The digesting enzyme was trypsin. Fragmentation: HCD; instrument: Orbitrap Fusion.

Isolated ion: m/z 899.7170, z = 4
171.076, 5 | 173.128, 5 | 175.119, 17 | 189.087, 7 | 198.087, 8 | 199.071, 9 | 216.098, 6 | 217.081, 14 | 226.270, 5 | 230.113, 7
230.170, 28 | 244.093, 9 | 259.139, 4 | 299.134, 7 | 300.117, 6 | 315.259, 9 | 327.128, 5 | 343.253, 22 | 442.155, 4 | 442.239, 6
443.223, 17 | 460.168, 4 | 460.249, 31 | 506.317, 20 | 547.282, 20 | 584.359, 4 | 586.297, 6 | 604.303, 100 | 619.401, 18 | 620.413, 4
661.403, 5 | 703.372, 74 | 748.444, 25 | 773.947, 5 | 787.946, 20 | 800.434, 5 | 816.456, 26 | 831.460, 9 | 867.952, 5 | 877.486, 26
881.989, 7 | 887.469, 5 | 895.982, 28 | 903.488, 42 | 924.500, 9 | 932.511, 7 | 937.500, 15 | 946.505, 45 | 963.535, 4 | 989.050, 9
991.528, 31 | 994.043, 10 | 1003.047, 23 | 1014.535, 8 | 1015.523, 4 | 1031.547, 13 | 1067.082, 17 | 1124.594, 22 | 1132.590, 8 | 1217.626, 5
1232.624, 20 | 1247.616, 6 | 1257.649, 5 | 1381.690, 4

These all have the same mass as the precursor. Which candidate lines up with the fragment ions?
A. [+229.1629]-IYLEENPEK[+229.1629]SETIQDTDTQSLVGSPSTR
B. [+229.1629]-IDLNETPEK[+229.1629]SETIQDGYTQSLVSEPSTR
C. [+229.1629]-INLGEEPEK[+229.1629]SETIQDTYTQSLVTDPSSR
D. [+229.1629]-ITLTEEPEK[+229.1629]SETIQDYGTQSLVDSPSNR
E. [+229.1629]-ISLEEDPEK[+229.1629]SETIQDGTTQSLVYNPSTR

A

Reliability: 0.99
Identified fragments:
| m/z | ion |
|---|---|
| 604.303 | y6 |
| 703.372 | y7 |
| 946.505 | b12^2 |
| 903.488 | y9 |
| 460.249 | y4 |
| 991.528 | b6 |
| 895.982 | b11^2 |
| 230.170 | intact tag |
| 877.486 | b5 |
| 816.456 | y8 |
| 748.444 | b4 |
| 1003.047 | b13^2 |
| 343.253 | b1 |
| 1124.594 | b15^2 |
| 506.317 | b2 |
| 547.282 | y5 |
| 787.946 | b9^2 |
| 1232.624 | b17^2 |
| 619.401 | b3 |
| 175.119 | y1 |
| 1067.082 | b14^2 |
| 443.223 | y4-NH3 |
| 937.500 | b12-H2O^2 |
| 217.081 | internal SE |
| 1031.547 | y10 |
| 994.043 | b13-H2O^2 |
| 199.071 | internal SE-H2O |
| 244.093 | internal EN |
| 315.259 | a1 |
| 831.460 | b10^2 |
| 198.087 | internal QS-H2O |
| 1132.590 | y11 |
| 230.113 | internal TQ |
| 189.087 | internal ST |
| 1247.616 | y12 |
| 216.098 | internal QS |
| 586.297 | y6-H2O |
| 442.239 | y4-H2O |
| 887.469 | b11-NH3^2 |
| 171.076 | internal ST-H2O |
| 1217.626 | b8 |
| 800.434 | internal PEK[+229.1629]SE |
| 1381.690 | b20-H2O^2 |
| 963.535 | a6 |
| 584.359 | internal PEK[+229.1629] |
| 259.139 | y2-NH3 |
| 460.168 | internal QDTD |